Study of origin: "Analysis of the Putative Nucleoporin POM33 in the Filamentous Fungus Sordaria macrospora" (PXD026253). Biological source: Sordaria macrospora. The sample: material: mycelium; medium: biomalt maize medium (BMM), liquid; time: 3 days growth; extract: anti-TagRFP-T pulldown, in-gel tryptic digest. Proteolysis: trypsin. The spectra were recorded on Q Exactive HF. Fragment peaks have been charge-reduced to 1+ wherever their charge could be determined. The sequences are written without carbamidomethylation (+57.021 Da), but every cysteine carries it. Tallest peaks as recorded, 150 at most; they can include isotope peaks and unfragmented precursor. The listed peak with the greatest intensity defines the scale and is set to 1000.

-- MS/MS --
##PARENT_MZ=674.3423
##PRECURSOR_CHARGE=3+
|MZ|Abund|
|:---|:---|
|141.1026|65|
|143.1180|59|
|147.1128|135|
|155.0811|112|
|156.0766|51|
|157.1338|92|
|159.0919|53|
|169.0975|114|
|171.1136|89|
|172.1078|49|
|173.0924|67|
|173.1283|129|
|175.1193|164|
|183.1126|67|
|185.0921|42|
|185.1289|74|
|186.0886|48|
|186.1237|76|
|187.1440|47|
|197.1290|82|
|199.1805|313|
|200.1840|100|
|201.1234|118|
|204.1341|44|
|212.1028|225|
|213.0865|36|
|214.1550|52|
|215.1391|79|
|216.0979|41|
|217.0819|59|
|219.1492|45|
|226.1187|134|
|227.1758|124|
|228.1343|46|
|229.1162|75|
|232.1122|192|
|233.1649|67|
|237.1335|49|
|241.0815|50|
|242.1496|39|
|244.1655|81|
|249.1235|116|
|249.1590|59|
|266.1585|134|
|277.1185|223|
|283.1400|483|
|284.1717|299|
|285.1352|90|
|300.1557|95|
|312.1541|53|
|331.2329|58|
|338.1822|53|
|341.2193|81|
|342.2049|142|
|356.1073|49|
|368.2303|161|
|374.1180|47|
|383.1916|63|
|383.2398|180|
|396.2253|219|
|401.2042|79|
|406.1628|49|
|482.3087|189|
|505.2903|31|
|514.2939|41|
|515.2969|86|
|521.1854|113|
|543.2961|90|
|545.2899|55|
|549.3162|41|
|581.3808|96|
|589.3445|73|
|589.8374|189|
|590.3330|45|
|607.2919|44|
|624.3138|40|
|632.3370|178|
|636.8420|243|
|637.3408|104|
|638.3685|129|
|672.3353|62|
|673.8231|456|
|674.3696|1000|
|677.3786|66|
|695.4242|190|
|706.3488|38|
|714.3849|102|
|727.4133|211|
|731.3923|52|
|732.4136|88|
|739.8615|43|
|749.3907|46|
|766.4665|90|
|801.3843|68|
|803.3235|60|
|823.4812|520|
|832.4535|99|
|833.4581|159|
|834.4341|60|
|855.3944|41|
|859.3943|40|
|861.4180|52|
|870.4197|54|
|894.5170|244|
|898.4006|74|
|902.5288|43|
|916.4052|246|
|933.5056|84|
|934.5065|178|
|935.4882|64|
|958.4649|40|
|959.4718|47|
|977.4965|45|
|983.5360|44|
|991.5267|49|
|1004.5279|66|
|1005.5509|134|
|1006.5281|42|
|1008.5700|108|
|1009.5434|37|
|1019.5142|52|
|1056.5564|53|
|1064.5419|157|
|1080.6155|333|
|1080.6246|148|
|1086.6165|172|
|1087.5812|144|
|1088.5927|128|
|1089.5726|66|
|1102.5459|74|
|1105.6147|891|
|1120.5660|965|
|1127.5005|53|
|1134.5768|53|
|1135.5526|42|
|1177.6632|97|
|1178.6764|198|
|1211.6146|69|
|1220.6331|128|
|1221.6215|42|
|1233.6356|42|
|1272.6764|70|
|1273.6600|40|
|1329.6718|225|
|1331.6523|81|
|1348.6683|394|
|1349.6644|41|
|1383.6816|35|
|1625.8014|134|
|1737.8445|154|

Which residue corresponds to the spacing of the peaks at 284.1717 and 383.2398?
The residue matching the gap of 99.0681 is valine (V), residue mass 99.0684.

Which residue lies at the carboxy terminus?
The residue is lysine (K).

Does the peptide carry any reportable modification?
No, nothing to report.

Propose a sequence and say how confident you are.
1. GPQIFEEDPNAGANVVVHK - confident

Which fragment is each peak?
147.1128 [y1], 284.1717 [y2], 383.2398 [y3], 482.3087 [y4], 581.3808 [y5], 695.4242 [y6], 766.4665 [y7], 823.4812 [y8], 894.5170 [y9], 1008.5700 [y10], 1105.6147 [y11], 1220.6331 [y12], 739.8615 [y14^2], 1625.8014 [y15], 155.0811 [b2], 283.1400 [b3], 396.2253 [b4], 543.2961 [b5], 672.3353 [b6], 801.3843 [b7], 916.4052 [b8], 1127.5005 [b10], 1737.8445 [b17], 991.5267 [y10-17], 861.4180 [y16-17^2], 898.4006 [b8-18], 368.2303 [a4], 515.2969 [a5], 356.1073 [internal EED-18], 374.1180 [internal EED], 406.1628 [internal FEE], 521.1854 [internal FEED]

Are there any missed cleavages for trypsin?
The peptide contains none.